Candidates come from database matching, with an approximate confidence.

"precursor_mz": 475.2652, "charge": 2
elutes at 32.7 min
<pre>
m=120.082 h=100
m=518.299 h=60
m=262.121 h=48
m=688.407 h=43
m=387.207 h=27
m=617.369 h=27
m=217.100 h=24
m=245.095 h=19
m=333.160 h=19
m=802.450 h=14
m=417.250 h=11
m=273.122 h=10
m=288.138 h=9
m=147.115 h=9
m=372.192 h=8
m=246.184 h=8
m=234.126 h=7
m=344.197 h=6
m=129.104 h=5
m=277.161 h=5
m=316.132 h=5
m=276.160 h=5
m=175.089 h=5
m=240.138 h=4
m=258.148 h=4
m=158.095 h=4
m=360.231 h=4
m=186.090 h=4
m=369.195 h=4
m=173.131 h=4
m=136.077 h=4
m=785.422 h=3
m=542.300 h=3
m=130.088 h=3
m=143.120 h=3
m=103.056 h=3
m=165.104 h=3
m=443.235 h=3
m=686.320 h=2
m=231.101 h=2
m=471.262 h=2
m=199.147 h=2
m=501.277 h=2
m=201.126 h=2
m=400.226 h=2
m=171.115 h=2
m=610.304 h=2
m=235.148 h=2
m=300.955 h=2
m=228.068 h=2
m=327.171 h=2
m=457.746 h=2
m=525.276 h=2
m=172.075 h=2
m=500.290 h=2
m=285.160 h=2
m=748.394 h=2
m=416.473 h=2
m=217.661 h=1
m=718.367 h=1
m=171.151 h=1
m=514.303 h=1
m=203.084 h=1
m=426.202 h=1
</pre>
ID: FNAVTGNVK
Estimated probability: 99%
PTMs: none
Formula: C42H68N12O13
Precursor error: +13.6 ppm
Intensity explained: 77%
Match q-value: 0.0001
From protein: Aldehyde-alcohol dehydrogenase (adhE, A0AB35G039)
Residues: 791-799
Taxon: Leuconostoc gelidum
Labelled peaks: immonium F = 120.082 | y1-H2O = 129.104 | y1-NH3 = 130.088 | AV-CO internal = 143.120 | y1 = 147.115 | NA-CO internal = 158.095 | AV internal = 171.115 | GN internal = 172.075 | VT-CO internal = 173.131 | NA internal = 186.090 | VT internal = 201.126 | a2 = 234.126 | VTG-H2O internal = 240.138 | b2-NH3 = 245.095 | y2 = 246.184 | VTG internal = 258.148 | b2 = 262.121 | TGN internal = 273.122 | NAV internal = 285.160 | b3-NH3 = 316.132 | b3 = 333.160 | y3 = 360.231 | VTGN internal = 372.192 | y4-NH3 = 400.226 | y4 = 417.250 | y5-H2O = 500.290 | y5-NH3 = 501.277 | y5 = 518.299 | y6 = 617.369 | y7 = 688.407 | y8-NH3 = 785.422 | y8 = 802.450

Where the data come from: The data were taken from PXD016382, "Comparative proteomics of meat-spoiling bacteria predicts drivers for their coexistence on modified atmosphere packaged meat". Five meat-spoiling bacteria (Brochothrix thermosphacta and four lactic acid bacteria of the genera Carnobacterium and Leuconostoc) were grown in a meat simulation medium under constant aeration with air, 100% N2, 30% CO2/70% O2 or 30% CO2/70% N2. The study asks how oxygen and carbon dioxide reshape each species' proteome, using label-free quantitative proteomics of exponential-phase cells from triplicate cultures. Sample conditions: material: bacterial cells; medium: meat simulation medium; time: exponential growth phase. The proteins had been digested by trypsin. Run on Q Exactive HF-X, fragmented with HCD.